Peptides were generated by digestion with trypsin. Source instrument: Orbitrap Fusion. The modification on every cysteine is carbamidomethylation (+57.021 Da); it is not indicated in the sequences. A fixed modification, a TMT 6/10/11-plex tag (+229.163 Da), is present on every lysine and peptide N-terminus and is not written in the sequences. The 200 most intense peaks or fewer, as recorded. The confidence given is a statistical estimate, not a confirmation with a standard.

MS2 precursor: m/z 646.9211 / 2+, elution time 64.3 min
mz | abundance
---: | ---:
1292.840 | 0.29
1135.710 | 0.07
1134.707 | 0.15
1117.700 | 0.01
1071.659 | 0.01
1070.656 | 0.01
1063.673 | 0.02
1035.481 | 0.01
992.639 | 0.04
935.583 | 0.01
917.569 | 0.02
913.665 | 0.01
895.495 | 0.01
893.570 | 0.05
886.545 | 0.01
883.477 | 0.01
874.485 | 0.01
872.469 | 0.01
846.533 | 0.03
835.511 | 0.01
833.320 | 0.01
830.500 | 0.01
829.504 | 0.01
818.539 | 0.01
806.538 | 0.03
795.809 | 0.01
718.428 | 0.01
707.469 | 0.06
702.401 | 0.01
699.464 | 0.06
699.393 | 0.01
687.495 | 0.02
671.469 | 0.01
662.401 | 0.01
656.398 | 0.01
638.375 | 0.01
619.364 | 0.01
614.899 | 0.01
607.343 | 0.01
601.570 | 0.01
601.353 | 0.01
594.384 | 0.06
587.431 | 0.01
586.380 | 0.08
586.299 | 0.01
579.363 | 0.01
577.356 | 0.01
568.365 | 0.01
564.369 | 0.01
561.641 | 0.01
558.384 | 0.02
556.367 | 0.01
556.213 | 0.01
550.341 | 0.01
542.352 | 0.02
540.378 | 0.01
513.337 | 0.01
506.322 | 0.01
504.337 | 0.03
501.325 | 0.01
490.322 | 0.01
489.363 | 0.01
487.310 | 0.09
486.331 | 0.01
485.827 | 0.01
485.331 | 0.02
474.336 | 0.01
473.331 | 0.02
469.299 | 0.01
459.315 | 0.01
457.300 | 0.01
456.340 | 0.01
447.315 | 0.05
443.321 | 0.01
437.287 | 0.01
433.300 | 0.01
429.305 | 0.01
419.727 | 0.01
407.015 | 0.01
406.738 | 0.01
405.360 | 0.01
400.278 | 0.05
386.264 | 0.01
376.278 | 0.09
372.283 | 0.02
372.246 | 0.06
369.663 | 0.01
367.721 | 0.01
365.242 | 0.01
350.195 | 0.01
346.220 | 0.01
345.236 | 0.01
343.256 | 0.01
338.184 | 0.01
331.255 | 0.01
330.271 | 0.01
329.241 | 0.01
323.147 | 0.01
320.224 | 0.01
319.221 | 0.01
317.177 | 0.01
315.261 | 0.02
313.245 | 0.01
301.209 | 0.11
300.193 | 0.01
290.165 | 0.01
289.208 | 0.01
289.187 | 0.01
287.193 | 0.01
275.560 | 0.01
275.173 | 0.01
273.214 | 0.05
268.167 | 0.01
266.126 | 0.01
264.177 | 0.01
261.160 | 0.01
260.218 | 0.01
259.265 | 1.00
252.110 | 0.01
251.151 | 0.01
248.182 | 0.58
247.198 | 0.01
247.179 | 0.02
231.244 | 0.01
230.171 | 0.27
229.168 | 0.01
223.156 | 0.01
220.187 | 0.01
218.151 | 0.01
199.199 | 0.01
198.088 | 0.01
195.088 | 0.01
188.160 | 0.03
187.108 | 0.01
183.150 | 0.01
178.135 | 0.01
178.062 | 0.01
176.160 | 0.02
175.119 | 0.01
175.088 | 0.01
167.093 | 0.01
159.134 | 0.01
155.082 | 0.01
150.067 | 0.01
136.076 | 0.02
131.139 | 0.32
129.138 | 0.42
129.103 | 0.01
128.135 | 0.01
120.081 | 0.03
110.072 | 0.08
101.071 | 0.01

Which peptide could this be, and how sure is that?
AVSVLFAK
Probability correct: 0.99

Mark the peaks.
376.278 [y(1)+] | 447.315 [y(2)+] | 594.384 [y(3)+] | 707.469 [y(4)+] | 806.538 [y(5)+] | 893.570 [y(6)+] | 992.639 [y(7)+] | 301.209 [b(1)+] | 400.278 [b(2)+] | 487.310 [b(3)+] | 586.380 [b(4)+] | 699.464 [b(5)+] | 846.533 [b(6)+] | 917.569 [b(7)+] | 429.305 [y(2)-H2O+] | 577.356 [y(3)-NH3+] | 469.299 [b(3)-H2O+] | 568.365 [b(4)-H2O+] | 273.214 [a(1)+] | 372.283 [a(2)+] | 459.315 [a(3)+] | 558.384 [a(4)+] | 671.469 [a(5)+] | 818.539 [a(6)+] | 1292.840 [parent+] | 300.193 [internal SVL] | 120.081 [imm F] | 230.171 [whole tag] | 128.135 [reporter] | 129.138 [reporter] | 131.139 [reporter]

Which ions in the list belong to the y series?
y1, y2, y3, y4, y5, y6 and y7.

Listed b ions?
b1, b2, b3, b4, b5, b6 and b7.

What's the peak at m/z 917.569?
That peak, m/z 917.569, is b(7)+: the first 7 residues (AVSVLFA), charge 1+.

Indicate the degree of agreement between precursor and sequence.
We calculate m/z 646.9208, so the error is +0.5 ppm.